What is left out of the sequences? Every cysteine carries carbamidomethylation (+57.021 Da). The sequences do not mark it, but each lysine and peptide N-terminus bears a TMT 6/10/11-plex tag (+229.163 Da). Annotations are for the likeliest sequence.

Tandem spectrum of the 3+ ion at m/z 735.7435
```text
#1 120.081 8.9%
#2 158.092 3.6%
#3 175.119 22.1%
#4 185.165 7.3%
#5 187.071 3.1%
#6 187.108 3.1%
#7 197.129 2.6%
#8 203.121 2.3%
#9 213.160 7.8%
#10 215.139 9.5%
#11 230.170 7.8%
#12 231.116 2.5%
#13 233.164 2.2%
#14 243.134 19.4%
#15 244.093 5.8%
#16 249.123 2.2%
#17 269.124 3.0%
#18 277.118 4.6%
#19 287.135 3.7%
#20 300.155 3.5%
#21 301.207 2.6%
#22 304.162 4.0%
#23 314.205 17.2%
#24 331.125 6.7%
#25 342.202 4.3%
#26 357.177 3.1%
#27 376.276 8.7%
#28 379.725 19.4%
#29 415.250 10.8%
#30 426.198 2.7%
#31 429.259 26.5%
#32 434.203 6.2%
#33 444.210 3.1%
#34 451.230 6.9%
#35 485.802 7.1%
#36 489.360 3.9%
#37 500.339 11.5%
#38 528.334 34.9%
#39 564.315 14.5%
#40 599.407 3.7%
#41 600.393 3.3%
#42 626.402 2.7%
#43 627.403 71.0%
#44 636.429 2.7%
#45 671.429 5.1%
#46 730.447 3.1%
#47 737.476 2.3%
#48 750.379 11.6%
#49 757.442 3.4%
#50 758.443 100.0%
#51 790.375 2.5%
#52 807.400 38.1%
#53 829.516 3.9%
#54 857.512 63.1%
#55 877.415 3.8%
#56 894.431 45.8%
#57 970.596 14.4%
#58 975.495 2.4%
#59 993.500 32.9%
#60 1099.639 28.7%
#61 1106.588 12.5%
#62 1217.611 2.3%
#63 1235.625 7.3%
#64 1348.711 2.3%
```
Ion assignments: {"120.081": "imm. F", "158.092": "y1-NH3", "175.119": "y1", "185.165": "internal-IV-CO", "187.071": "internal-GE", "187.108": "internal-VS", "203.121": "internal-VM-CO", "213.160": "internal-IV", "215.139": "internal-LE-CO", "230.170": "tag ion", "231.116": "internal-VM", "243.134": "internal-LE", "244.093": "internal-GGE", "249.123": "internal-FE-CO", "277.118": "internal-FE", "287.135": "y2-NH3", "300.155": "internal-GEL", "301.207": "b1", "304.162": "y2", "331.125": "internal-SGGE", "342.202": "internal-VLE", "357.177": "internal-GGEL", "415.250": "b2", "434.203": "y3-NH3", "451.230": "y3", "500.339": "a3", "528.334": "b3", "564.315": "y4", "599.407": "a4", "627.403": "b4", "730.447": "a5", "750.379": "y6", "758.443": "b5", "790.375": "y7-NH3", "807.400": "y7", "829.516": "a6", "857.512": "b6", "894.431": "y8", "970.596": "b7", "975.495": "y9-H2O", "993.500": "y9", "1099.639": "b8", "1106.588": "y10", "1217.611": "y11-H2O", "1235.625": "y11", "1348.711": "y12"}
Putative peptide: ANIVMVLEIVSGGELFER
P(correct): 99%
Modified residues: only the fixed ones | Elemental formula: C96[13C]4H166N23[15N]O29S | Error: +0.4 ppm | Share of listed intensity explained: 85% | Bond coverage: 16 of 17 | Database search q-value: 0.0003 | Protein: Myosin light chain kinase, smooth muscle (MYLK, Q15746)

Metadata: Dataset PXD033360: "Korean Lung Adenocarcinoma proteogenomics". Organism(s): Homo sapiens. Recorded for this sample: material: lung tissue; clinical group: never-smoker lung adenocarcinoma without EGFR or ALK alteration; extract: tryptic peptides, high-pH reversed-phase fraction, global proteome; fraction: 22. Digestion enzyme: trypsin. Instrument: Q Exactive (fragmentation by HCD).